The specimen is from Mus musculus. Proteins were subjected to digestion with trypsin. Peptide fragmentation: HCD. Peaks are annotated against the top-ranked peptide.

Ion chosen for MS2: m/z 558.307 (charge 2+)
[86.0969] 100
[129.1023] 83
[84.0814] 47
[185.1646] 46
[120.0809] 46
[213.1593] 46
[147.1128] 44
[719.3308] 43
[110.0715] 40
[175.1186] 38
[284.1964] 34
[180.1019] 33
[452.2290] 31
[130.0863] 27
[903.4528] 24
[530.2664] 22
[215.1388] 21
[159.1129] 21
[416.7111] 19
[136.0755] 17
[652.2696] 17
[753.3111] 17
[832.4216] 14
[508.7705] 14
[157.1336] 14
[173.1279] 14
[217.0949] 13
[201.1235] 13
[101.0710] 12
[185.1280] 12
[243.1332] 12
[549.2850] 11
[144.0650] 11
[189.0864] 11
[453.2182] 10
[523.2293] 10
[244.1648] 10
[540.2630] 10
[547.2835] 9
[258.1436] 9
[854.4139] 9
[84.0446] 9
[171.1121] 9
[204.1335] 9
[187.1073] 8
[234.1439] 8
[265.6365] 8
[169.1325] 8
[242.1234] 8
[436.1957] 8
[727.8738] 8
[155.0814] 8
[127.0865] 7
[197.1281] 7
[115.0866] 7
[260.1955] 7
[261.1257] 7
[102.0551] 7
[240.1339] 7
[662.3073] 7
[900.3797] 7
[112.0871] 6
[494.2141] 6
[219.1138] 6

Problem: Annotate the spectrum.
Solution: y1+ at 175.1186, y4+ at 547.2835, y5+ at 662.3073, y6+ at 719.3308, y7+ at 832.4216, y7++ at 416.7111, y8+ at 903.4528, y8++ at 452.2290, y9++ at 508.7705, b2+ at 213.1593, b3+ at 284.1964, a2+ at 185.1646, imm E-H2O at 84.0446, imm K-NH3 at 84.0814, imm L/I at 86.0969, imm E at 102.0551, imm R-NH3 at 112.0871

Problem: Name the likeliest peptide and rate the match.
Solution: VLAIGDEKDR
Conf.: confident, 99%
Close rivals: none in contention

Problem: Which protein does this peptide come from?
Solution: General transcription factor 3C polypeptide 1 (Gtf3c1, Q8K284), residues 1396 to 1405.